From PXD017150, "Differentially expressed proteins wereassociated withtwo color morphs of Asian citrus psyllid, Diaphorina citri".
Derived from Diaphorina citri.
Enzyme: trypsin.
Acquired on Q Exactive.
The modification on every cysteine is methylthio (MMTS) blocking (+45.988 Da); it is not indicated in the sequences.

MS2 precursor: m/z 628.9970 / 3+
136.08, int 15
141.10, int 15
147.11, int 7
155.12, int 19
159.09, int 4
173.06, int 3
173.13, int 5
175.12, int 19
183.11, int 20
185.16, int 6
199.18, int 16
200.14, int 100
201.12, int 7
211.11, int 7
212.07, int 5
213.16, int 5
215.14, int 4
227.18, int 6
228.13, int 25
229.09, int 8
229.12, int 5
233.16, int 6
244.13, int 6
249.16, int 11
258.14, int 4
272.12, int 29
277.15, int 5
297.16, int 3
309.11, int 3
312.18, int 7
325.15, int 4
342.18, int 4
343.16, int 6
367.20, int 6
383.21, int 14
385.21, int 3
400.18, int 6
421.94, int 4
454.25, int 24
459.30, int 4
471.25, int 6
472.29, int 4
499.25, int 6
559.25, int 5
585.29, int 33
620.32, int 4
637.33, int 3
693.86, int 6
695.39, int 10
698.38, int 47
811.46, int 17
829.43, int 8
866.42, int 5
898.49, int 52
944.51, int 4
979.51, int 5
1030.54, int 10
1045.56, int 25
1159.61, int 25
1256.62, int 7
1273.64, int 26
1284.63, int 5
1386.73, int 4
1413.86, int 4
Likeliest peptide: NIDGVINNFSIIMAAHR
Certainty: confident, 99%
Modified residues: none
Calculated monoisotopic mass: 1883.9676 Da
Error: +0.8 ppm
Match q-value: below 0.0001
Residues whose order the peaks leave open: N1-I2
Peak labels: 175.12 [y1+]; 312.18 [y2+]; 383.21 [y3+]; 454.25 [y4+]; 585.29 [y5+]; 698.38 [y6+]; 811.46 [y7+]; 898.49 [y8+]; 1045.56 [y9+]; 1159.61 [y10+]; 1273.64 [y11+]; 637.33 [y11++]; 1386.73 [y12+]; 693.86 [y12++]; 829.43 [y15++]; 228.13 [b2+]; 343.16 [b3+]; 400.18 [b4+]; 499.25 [b5+]; 1256.62 [y11-NH3+]; 211.11 [b2-NH3+]; 325.15 [b3-H2O+]; 200.14 [a2+]; 173.06 [internal DG]; 173.13 [internal SI-CO]; 183.11 [internal SI-H2O]; 185.16 [internal VI-CO]; 199.18 [internal II-CO]; 201.12 [internal SI]; 213.16 [internal VI]; 227.18 [internal II]; 229.09 [internal NN]; 229.12 [internal ID]; 272.12 [internal DGV]; 342.18 [internal INN]; 385.21 [internal IDGV]